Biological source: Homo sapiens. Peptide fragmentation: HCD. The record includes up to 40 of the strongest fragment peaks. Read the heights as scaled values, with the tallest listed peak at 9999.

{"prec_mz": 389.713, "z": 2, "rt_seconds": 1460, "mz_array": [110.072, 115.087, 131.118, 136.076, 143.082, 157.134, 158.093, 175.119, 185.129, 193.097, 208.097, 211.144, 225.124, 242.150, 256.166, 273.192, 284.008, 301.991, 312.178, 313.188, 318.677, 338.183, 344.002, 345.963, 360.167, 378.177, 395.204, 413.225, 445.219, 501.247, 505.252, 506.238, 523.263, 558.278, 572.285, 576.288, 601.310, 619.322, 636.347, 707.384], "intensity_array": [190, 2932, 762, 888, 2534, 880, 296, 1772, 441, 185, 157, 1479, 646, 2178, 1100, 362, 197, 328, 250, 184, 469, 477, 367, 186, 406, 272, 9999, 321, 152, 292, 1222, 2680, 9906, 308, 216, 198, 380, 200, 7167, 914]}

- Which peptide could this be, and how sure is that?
  AALQGYR
Confidence: secure, 99%

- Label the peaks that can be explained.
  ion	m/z
y1	175.12
y2	338.18
y3	395.20
y4	523.26
y5	636.35
y5(2+)	318.68
y6	707.38
b2	143.08
b3	256.17
y1-NH3	158.09
y3-NH3	378.18
y4-H2O	505.25
y4-NH3	506.24
y5-NH3	619.32
a2	115.09
int. AL-CO	157.13
int. AL	185.13
int. LQ	242.15
int. ALQ	313.19
imm. Y	136.08